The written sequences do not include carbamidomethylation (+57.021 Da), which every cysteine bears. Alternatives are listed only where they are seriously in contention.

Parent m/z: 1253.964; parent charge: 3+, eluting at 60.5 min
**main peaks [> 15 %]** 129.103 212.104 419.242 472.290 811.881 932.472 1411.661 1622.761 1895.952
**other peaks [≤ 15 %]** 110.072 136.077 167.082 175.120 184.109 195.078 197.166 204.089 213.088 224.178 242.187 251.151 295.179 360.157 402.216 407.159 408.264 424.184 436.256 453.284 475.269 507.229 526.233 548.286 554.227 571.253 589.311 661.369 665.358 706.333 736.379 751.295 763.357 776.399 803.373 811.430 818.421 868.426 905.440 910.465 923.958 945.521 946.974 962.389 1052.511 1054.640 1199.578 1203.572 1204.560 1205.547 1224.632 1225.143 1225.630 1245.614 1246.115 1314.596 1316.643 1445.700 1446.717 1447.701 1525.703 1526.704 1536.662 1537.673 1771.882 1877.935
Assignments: 175.120 [y_1]; 419.242 [y_3]; 548.286 [y_4]; 661.369 [y_5]; 776.399 [y_6]; 905.440 [y_7]; 1052.511 [y_8]; 1199.578 [y_9]; 1314.596 [y_10]; 1411.661 [y_11]; 706.333 [y_11^2]; 1525.703 [y_12]; 763.357 [y_12^2]; 1622.761 [y_13]; 811.881 [y_13^2]; 868.426 [y_14^2]; 932.472 [y_15^2]; 402.216 [y_3-NH3]; 803.373 [y_13-NH3^2]; 923.958 [y_15-NH3^2]; 184.109 [int. NP-CO]; 212.104 [int. NP]; 213.088 [int. PD]; 242.187 [int. KI]; 360.157 [int. PDF]; 424.184 [int. PNPD]; 453.284 [int. KIPN]; 507.229 [int. PDFF]; 571.253 [int. PNPDF]; 751.295 [int. PDFFED]; 136.077 [imm. Y]; 1526.704 [y_12+i]
Likeliest peptide: PPM[Oxidation]IDNPSYQGIWKPRKIPNPDFFEDLEPFR
P(correct): 0.99
PTMs: oxidation on M3
Molecular formula: C175H255N43O48S
Matched intensity: 70%
Source protein: Calnexin (CANX, P27824)
Location: 385-415
Organism: Homo sapiens
Measured neutral mass: 3758.870 Da
Order not fixed by the main ion series: P1-R16, P29-F30

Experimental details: Source organism: Homo sapiens. Proteolytic enzyme: trypsin. MS2 fragmentation method: HCD.